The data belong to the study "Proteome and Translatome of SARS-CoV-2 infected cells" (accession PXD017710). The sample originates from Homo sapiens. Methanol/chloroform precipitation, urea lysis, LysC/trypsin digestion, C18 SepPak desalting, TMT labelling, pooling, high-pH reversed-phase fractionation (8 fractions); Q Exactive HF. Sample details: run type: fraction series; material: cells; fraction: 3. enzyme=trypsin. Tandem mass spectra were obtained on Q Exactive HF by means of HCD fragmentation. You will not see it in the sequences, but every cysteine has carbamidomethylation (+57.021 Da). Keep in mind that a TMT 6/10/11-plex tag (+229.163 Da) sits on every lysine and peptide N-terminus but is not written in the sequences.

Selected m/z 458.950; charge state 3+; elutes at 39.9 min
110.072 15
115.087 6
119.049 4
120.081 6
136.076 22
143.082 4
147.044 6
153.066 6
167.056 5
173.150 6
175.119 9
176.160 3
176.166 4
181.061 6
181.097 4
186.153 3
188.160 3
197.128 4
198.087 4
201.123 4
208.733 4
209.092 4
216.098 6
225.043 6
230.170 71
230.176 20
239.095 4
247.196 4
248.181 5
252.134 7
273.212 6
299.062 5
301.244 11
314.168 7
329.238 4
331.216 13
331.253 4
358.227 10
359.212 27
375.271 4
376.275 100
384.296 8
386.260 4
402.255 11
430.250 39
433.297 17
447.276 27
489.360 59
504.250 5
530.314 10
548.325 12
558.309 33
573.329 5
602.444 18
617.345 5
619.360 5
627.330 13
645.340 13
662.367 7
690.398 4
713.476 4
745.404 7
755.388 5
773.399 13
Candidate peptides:
- EAQSQLIK (confidence 0.99)
Explained intensity: 59%
Bond coverage: 7 of 7
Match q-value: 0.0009
Protein: DnaJ homolog subfamily C member 3 (DNAJC3, Q13217)
Residues the ladder does not order: none
Explained peaks: 376.275 -> y1, 489.360 -> y2, 602.444 -> y3, 359.212 -> b1, 430.250 -> b2, 558.309 -> b3, 645.340 -> b4, 773.399 -> b5, 713.476 -> y4-NH3, 627.330 -> b4-H2O, 755.388 -> b5-H2O, 331.216 -> a1, 402.255 -> a2, 530.314 -> a3, 617.345 -> a4, 745.404 -> a5, 198.087 -> internal QS-H2O, 216.098 -> internal QS, 230.170 -> cleaved tag